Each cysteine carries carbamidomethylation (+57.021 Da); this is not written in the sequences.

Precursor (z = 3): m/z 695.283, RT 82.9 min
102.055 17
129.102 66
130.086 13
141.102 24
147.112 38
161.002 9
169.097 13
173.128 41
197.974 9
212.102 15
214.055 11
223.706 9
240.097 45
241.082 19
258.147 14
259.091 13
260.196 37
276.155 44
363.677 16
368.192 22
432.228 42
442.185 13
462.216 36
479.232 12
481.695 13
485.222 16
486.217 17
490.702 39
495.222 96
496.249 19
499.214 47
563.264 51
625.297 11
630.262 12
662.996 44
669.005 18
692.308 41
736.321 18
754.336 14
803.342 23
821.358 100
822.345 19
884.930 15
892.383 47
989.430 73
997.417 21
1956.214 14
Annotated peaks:
immonium E: 102.055
y1-H2O: 129.102
y1-NH3: 130.086
int. PA-CO: 141.102
y1: 147.112
int. PA: 169.097
int. NP: 212.102
b2-H3PO4: 240.097
int. EE-H2O: 241.082
y2-H2O: 258.147
int. EE: 259.091
y2: 276.155
b3-H3PO4: 368.192
b7-H3PO4²⁺: 442.185
y4: 462.216
y9-H2O²⁺: 486.217
y9²⁺: 495.222
b4-H3PO4: 496.249
b8-H3PO4²⁺: 499.214
y5: 563.264
b5-H3PO4: 625.297
y6: 692.308
b6-H3PO4: 754.336
y7-H2O: 803.342
y7: 821.358
y8: 892.383
y9: 989.430
b8-H3PO4: 997.417
Leading candidate: [+42.0106]-S[+79.9663]QKQEEENPAEETGEEK (almost certain)
Modifications: acetylation on the N-terminus and phosphorylation on S1
Calculated monoisotopic mass: 2082.8267 Da
Matched intensity: 71%
Backbone bonds with an ion: 8 of 16
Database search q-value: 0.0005
From protein: Alpha-endosulfine (ENSA, O43768)
Location: 2-18
Protein's organism: Homo sapiens
Order taken from the database: S1-N8, G14-E15

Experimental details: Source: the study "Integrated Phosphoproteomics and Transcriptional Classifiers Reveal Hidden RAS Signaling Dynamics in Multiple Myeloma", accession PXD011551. Source organism: Homo sapiens. Proteolysis: trypsin. Spectra were recorded on Q Exactive Plus using HCD fragmentation.